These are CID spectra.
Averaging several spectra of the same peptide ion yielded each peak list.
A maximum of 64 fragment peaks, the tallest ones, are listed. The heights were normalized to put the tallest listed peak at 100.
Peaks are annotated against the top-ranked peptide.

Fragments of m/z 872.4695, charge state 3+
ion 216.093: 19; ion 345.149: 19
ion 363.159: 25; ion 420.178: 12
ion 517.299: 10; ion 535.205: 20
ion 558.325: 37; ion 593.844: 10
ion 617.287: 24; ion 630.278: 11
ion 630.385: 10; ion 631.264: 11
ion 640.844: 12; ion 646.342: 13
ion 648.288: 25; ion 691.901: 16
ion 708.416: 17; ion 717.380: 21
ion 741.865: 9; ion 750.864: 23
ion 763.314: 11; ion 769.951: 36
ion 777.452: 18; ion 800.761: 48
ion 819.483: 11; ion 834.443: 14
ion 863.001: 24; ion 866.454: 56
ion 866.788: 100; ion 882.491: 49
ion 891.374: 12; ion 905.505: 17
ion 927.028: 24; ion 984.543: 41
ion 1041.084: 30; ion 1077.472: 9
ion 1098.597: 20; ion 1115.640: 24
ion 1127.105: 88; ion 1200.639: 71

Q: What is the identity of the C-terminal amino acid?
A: Residue: arginine (R).

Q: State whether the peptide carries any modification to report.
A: No, none to report.

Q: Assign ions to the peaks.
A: 517.299 = y4 | 630.385 = y5 +L | 777.452 = y6 +F | 905.505 = y7 +Q | 1115.640 = y9 +PL | 558.325 = y9^2+ | 593.844 = y10^2+ +A | 691.901 = y12^2+ +PV | 769.951 = y13^2+ +R | 819.483 = y14^2+ +V | 863.001 = y15^2+ +S | 927.028 = y16^2+ +Q | 984.543 = y17^2+ +D | 1041.084 = y18^2+ +L | 1098.597 = y19^2+ +D | 1127.105 = y20^2+ +G | 1200.639 = y21^2+ +F | 800.761 = y21^3+ | 834.443 = y22^3+ +T | 216.093 = b2 +NT | 363.159 = b3 +F | 420.178 = b4 +G | 535.205 = b5 +D | 648.288 = b6 +L | 763.314 = b7 +D | 891.374 = b8 +Q | 1077.472 = b10 +SV | 617.287 = b11^2+ +R | 750.864 = b14^2+ +PVA | 345.149 = b3-H2O | 630.278 = b6-H2O | 631.264 = b6-NH3 | 741.865 = b14-H2O^2+ | 866.454 = prec-H2O^3+ | 866.788 = prec-NH3^3+

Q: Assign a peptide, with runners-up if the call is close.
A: NTFGDLDQSVRPVAPLQFLQTLR (confidence 99%)